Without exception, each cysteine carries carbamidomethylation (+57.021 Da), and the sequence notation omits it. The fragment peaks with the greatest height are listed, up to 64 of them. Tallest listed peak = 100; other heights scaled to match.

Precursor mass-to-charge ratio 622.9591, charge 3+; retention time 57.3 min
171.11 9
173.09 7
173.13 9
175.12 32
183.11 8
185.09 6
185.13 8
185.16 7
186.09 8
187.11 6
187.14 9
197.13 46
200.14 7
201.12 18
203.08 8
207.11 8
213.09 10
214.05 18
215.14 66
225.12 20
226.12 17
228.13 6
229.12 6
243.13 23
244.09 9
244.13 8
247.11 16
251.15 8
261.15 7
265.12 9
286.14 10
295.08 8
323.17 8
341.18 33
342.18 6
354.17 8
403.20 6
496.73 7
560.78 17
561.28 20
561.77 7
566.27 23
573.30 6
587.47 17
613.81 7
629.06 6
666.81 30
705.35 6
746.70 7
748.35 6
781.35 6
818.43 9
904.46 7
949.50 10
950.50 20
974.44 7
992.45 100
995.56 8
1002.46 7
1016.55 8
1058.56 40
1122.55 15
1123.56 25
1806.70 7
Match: ELEYPDKPNTNYNNR
How sure: 99%
Modified residues: none
Elemental formula: C80H119N23O29
Mass error: +0.6 ppm
Share of listed intensity explained: 41%
Neutral mass: 1865.855 Da
Residues the ladder does not order: E1-L2, P5-D6, P8-N9, T10-Y12
Fragment matches: 175.12 [y1]; 215.14 [a2]; 225.12 [b2-H2O]; 243.13 [b2]; 341.18 [int. PDK]; 354.17 [b3-H2O]; 403.20 [y3]; 496.73 [y8(2+)]; 560.78 [y9(2+)]; 561.28 [y9(2+) 13C]; 666.81 [y11(2+)]; 748.35 [y12(2+)]; 781.35 [y6]; 974.44 [y8-H2O]; 992.45 [y8]

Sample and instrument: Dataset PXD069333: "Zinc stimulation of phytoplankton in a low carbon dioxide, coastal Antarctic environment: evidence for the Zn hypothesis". The proteins were cleaved with trypsin. Instrument of acquisition: Orbitrap Fusion.